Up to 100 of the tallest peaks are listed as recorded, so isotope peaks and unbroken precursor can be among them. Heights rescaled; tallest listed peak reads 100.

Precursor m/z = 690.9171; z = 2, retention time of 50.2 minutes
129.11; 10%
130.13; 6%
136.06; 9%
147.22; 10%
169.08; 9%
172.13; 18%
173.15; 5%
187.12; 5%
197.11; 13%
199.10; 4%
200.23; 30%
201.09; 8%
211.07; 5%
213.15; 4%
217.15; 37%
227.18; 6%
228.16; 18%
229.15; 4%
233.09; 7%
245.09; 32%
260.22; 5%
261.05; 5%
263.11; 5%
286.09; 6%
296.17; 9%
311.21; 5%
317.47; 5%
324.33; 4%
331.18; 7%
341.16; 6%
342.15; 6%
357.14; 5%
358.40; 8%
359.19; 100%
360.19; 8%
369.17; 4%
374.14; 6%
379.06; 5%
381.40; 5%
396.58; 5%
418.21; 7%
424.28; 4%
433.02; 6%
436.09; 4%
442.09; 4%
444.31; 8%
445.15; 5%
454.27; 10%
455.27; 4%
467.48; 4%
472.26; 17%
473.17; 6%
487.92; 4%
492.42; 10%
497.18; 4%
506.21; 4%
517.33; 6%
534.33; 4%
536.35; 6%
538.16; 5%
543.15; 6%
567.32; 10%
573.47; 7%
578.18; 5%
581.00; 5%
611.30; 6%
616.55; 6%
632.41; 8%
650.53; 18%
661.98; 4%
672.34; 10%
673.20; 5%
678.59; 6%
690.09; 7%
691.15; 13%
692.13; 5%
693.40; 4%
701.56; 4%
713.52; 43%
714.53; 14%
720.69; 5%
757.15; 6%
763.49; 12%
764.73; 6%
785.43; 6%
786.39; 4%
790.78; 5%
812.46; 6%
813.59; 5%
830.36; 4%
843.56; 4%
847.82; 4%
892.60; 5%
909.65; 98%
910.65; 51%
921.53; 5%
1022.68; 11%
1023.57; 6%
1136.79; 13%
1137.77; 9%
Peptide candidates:
1. MLNLPVPVVSAIK - secure, 99%
Calculated mass: 1379.8210 Da; Precursor mass error: -1.0 ppm; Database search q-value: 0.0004; Protein match: N(4)-bis(aminopropyl)spermidine synthase C-terminal domain-containing protein (Ccel_1087, B8HZU6); Location: 45-57
Ion assignments:
129.11	y1-H2O
147.22	y1
217.15	a2
227.18	b2-H2O
228.16	b2-NH3
245.09	b2
260.22	y2
341.16	b3-H2O
359.19	b3
360.19	b3 M+1
418.21	y4
444.31	a4
454.27	b4-H2O
472.26	b4
473.17	b4 M+1
517.33	y5
713.52	y7
714.53	y7 M+1
812.46	y8
892.60	y9-NH3
909.65	y9
910.65	y9 M+1
1022.68	y10
1023.57	y10 M+1
1136.79	y11
1137.77	y11 M+1

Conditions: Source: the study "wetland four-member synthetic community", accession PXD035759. Conditions of this sample: organism: Ruminiclostridium cellulolyticum + Desulfovibrio vulgaris + Methanospirillum hungatei + Methanosaeta concilii; strain: H10 + Hildenborough + JF-1 + GP6; material: cells (quad-culture cell pellet); medium: modified VM medium with 10 g/L cellulose. For digestion, trypsin was used. For these measurements the instrument was LTQ Orbitrap Elite and fragmentation was done by HCD. Fragment masses are of low resolution, good to about 0.5 m/z.